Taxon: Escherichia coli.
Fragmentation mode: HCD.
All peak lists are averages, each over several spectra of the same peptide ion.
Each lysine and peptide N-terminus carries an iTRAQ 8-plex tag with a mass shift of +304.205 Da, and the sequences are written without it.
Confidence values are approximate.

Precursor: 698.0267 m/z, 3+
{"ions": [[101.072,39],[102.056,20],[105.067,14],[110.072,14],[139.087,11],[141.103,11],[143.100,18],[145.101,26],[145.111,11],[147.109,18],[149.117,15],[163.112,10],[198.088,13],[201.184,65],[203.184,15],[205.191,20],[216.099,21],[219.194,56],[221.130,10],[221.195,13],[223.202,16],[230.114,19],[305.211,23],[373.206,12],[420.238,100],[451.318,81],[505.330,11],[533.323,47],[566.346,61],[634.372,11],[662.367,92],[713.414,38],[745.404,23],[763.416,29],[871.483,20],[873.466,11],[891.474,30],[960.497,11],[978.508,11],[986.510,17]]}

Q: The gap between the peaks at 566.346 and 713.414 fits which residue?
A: Delta = 147.068; match: phenylalanine (F) (residue mass 147.068).

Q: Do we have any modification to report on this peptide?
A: No.

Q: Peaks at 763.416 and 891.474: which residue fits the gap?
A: The separation is 128.058, consistent with glutamine (Q) at residue mass 128.059.

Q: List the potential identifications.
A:
1. DLETQSQDGTFDK (99%)

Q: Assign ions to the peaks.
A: 451.318 is y1 +K, 566.346 is y2 +D, 713.414 is y3 +F, 871.483 is y5 +GT, 986.510 is y6 +D, 420.238 is b1 +D, 533.323 is b2 +L, 662.367 is b3 +E, 763.416 is b4 +T, 891.474 is b5 +Q, 978.508 is b6 +S, 745.404 is b4-H2O, 873.466 is b5-H2O, 960.497 is b6-H2O, 505.330 is a2, 634.372 is a3, 198.088 is internal QS-H2O, 216.099 is internal QS, 230.114 is internal TQ, 101.072 is immonium Q, 102.056 is immonium E, 305.211 is intact tag

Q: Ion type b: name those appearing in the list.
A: b1, b2, b3, b4, b5 and b6.